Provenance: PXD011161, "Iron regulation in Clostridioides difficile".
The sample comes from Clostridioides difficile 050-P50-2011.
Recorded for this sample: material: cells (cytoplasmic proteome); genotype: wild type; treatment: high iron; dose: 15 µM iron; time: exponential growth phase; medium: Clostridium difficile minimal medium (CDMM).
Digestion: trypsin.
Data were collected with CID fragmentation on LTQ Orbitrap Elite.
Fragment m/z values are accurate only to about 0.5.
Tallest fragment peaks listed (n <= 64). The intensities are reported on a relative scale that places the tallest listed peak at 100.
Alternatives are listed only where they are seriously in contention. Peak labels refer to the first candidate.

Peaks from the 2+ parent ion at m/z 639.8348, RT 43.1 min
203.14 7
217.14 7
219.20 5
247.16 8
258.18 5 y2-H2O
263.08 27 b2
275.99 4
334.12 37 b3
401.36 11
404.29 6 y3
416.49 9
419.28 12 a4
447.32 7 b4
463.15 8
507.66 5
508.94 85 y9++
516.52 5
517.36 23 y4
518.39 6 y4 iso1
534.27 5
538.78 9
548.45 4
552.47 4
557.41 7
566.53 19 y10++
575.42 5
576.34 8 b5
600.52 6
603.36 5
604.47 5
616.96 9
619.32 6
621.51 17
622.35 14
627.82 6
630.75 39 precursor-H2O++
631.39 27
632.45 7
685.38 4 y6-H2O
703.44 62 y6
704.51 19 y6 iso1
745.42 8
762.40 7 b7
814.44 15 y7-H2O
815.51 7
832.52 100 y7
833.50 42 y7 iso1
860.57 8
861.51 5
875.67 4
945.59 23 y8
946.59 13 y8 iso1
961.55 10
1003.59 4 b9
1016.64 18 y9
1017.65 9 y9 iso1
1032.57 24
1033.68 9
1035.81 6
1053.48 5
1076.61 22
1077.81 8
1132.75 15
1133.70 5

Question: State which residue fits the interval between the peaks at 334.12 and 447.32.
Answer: gap=113.20; residue=leucine or isoleucine (L/I); residue mass=113.08

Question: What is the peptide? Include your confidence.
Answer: FDAIEGELKEK (very high, 99%)

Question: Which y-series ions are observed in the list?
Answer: y3, y4, y6, y7, y8, y9 and y10.

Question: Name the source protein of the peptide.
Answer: Ion-translocating oxidoreductase complex subunit B (rnfB, A0AAX3GXE2), residues 287 to 297.

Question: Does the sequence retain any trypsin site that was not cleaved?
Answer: Yes: after K9 (1 in all).

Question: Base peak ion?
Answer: Peak at m/z 832.52, assigned y7: the last 7 residues (EGELKEK), charge 1+.